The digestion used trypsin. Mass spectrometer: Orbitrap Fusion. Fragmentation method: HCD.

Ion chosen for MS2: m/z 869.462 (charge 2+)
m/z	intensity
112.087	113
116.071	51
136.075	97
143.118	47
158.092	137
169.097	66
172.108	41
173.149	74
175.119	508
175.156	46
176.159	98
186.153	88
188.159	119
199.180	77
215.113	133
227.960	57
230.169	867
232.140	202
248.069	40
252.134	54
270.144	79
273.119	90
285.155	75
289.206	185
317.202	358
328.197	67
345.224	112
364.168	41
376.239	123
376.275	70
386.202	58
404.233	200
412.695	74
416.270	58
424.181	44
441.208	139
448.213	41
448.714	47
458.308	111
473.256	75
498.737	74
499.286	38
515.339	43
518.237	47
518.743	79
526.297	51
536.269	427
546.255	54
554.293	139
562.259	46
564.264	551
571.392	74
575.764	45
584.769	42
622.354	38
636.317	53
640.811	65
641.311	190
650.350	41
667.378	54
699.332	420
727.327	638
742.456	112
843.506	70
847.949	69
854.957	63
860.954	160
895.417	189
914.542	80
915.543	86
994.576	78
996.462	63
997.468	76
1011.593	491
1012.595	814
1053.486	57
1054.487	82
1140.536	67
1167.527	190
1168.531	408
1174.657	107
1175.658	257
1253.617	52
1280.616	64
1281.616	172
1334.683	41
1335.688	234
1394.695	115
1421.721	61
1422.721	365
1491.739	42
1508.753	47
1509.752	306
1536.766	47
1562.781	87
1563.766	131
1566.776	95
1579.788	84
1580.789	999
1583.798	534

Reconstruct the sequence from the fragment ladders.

The precursor, m/z 869.462 with charge state 2+, has neutral mass 1736.909 Da.

y series, reading in from the C-terminus, initial value water plus a proton (19.018):
y1 175.119: +156.101 = R
y2 232.140: +57.021 = G
y3 345.224: +113.084 = L/I
y4 458.308: +113.084 = L/I
y5 571.392: +113.084 = L/I
y7 742.456: +171.064 = possibly G + N (order not shown)
y8 843.506: +101.050 = T
y9 914.542: +71.036 = A
y10 1011.593: +97.051 = P
y11 1174.657: +163.064 = Y
y12 1334.683: +160.026 = C(+57.02)
y13 1421.721: +87.038 = S
What is left from the last y ion to MH+: 316.20 = S with the terminal +229.16

Series: b; read from: N-terminus; start: a proton (1.007):
b1 317.202: +316.195 = S with the terminal +229.16
b2 404.233: +87.031 = S
b3 564.264: +160.031 = C(+57.02)
b4 727.327: +163.063 = Y
b6 895.417: +168.090 = possibly A + P (order not shown)
b7 996.462: +101.045 = T
b8 1053.486: +57.024 = G
b9 1167.527: +114.041 = N
b10 1280.616: +113.089 = L/I

With a calculated mass of 1736.908 Da, [+229.1629]-SSC[+57.0215]YPATGNLLIGR is the matched peptide. The masses do not tell L from I, so that choice is not read from the ladders.

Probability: 99%
Explained peaks:
m/z 112.087: R-NH3 immonium
m/z 136.075: Y immonium
m/z 158.092: y1-NH3
m/z 175.119: y1
m/z 215.113: y2-NH3
m/z 230.169: intact tag
m/z 232.140: y2
m/z 252.134: int PAT-H2O
m/z 270.144: int PAT
m/z 273.119: int TGN
m/z 285.155: int GNL
m/z 289.206: a1
m/z 317.202: b1
m/z 328.197: y3-NH3
m/z 345.224: y3
m/z 376.239: a2
m/z 386.202: int TGNL
m/z 404.233: b2
m/z 441.208: int PATGN
m/z 458.308: y4
m/z 536.269: a3
m/z 546.255: b3-H2O
m/z 554.293: int PATGNL
m/z 564.264: b3
m/z 571.392: y5
m/z 699.332: a4
m/z 727.327: b4
m/z 742.456: y7
m/z 843.506: y8
m/z 860.954: parent-NH3(2+)
m/z 895.417: b6
m/z 914.542: y9
m/z 915.543: y9+i
m/z 996.462: b7
m/z 997.468: b7+i
m/z 1011.593: y10
m/z 1053.486: b8
m/z 1167.527: b9
m/z 1174.657: y11
m/z 1280.616: b10
m/z 1334.683: y12
m/z 1421.721: y13